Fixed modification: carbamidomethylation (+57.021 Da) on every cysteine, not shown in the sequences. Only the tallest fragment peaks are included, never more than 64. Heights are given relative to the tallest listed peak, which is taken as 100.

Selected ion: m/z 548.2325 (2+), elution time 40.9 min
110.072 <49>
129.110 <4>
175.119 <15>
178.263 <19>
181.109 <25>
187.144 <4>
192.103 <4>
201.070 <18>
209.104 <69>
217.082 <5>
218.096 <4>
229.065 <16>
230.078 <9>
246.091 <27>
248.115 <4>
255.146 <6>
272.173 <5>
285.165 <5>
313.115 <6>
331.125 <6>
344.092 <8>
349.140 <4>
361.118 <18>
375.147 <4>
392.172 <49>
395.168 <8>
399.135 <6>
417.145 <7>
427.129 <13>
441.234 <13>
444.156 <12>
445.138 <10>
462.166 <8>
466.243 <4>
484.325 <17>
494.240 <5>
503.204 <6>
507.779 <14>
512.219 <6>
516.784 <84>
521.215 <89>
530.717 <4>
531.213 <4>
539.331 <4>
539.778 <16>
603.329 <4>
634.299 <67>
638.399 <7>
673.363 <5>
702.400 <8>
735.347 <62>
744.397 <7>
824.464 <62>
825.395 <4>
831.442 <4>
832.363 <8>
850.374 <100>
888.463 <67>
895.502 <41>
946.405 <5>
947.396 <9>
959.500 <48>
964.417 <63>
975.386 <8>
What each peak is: 175.12 y1 +R, 392.17 y3 +GC, 521.22 y4 +E, 634.30 y5 +I, 735.35 y6 +T, 850.37 y7 +D, 964.42 y8 +N, 246.09 b2 +MN, 361.12 b3 +D, 462.17 b4 +T, 375.15 y3-NH3, 503.20 y4-H2O, 832.36 y7-H2O, 946.41 y8-H2O, 947.40 y8-NH3, 229.07 b2-NH3, 344.09 b3-NH3, 444.16 b4-H2O, 445.14 b4-NH3, 218.10 a2, 217.08 internal DT, 230.08 internal ND, 313.12 internal NDT-H2O, 331.13 internal NDT
Suggested sequence: MNDTIEGCR, very strong, 99%
Modifications: only the fixed ones
Formula: C41H70N14O17S2
Monoisotopic mass: 1094.4485 Da
Share of listed intensity explained: 47%
Protein match: Phosphate import ATP-binding protein PstB (pstB, Q2KCV5)
Species: Rhizobium etli
Observed mass: 1094.450 Da
Likely interfering peptide: HAGEVM(+15.99)LAPR (2+), giving 209.10 b2, 272.17 y2, 395.17 b4, 494.24 b5, 603.33 y5, 702.40 y6, 825.40 b8, 831.44 y7, 888.46 y8, 959.50 y9

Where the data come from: This one is from Rhizobium etli CFN 42. Protease: trypsin. Instrument: LTQ (fragmentation by HCD).